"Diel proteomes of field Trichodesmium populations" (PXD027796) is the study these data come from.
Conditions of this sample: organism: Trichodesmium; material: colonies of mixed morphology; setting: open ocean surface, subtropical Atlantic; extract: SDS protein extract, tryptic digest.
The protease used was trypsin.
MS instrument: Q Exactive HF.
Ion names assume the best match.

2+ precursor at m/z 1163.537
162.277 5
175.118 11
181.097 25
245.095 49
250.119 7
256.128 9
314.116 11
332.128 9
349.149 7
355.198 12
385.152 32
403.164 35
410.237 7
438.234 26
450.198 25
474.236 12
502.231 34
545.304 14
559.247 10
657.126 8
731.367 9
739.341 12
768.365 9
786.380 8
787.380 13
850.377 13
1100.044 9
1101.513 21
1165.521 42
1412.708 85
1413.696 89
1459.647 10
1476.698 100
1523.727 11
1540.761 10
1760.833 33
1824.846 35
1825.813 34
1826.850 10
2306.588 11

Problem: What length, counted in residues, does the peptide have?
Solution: It has 21 residues.

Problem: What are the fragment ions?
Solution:
y_1 +R	175.118
y_4 +LQE	545.304
y_6 +GE	731.367
y_10	1165.521
y_13 +PTL	1476.698
y_16 +GYQ	1824.846
b_2 +M[+15.9949]P	245.095
b_3 +S	332.128
b_4 +A	403.164
b_5 +V	502.231
b_6 +G	559.247
b_8 +YQ	850.377
y_10-CH4SO	1101.513
y_13-CH4SO	1412.708
y_14-CH4SO	1540.761
y_16-CH4SO	1760.833
b_2-CH4SO	181.097
b_3-H2O	314.116
b_4-H2O	385.152
b_5-CH4SO	438.234
b_8-CH4SO	786.380
a_5	474.236
internal-PSA	256.128
internal-GYQ	349.149
internal-PSAV	355.198

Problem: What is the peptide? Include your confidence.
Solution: {"M[+15.9949]PSAVGYQPTLGTEM[+15.9949]GELQER": "near certain, 99%"}

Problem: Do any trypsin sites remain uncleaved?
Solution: No, none.

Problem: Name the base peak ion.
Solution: m/z 1476.698 is labelled y_13, which refers to the last 13 residues (PTLGTEMGELQER), charge 1+.

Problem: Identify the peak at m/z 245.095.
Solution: m/z 245.095 is b_2: the first 2 residues (MP), charge 1+.